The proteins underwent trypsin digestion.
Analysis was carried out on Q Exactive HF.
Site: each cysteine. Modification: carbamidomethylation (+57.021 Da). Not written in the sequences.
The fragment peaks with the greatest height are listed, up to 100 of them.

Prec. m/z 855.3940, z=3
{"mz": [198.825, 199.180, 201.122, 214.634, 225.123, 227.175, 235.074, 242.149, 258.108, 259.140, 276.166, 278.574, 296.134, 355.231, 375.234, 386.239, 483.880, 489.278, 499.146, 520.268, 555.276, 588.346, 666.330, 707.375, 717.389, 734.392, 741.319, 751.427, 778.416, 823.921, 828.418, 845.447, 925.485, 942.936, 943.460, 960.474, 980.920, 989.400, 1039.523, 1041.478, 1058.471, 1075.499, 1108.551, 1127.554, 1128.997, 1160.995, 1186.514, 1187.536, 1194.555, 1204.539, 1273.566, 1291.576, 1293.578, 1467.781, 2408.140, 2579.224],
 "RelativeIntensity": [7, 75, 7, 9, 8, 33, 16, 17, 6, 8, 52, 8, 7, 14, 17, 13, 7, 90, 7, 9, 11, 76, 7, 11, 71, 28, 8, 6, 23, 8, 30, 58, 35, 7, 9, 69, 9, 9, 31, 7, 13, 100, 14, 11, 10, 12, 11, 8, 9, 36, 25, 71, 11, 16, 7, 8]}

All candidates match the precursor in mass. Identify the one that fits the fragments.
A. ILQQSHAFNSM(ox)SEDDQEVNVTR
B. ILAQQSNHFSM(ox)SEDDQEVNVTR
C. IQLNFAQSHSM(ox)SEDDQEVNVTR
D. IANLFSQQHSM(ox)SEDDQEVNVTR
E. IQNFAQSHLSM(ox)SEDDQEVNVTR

ILQQSHAFNSM(ox)SEDDQEVNVTR, option A.

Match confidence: confident
Peaks accounted for:
a2 199.180
internal-VT 201.122
b2 227.175
internal-SM(ox) 235.074
internal-LQ 242.149
internal-QE 258.108
y2-NH3 259.140
y2 276.166
internal-SHA 296.134
b3 355.231
y3 375.234
y4 489.278
b9++ 520.268
b10-NH3++ 555.276
y5 588.346
b6 707.375
y6 717.389
b7 778.416
y7-NH3 828.418
y7 845.447
b8 925.485
y8-NH3 943.460
y8 960.474
y17-NH3++ 989.400
b9 1039.523
y9-NH3 1058.471
y9 1075.499
b10-H2O 1108.551
y20-NH3++ 1160.995
y10-H2O 1186.514
y10 1204.539
y11-H2O 1273.566
y11 1291.576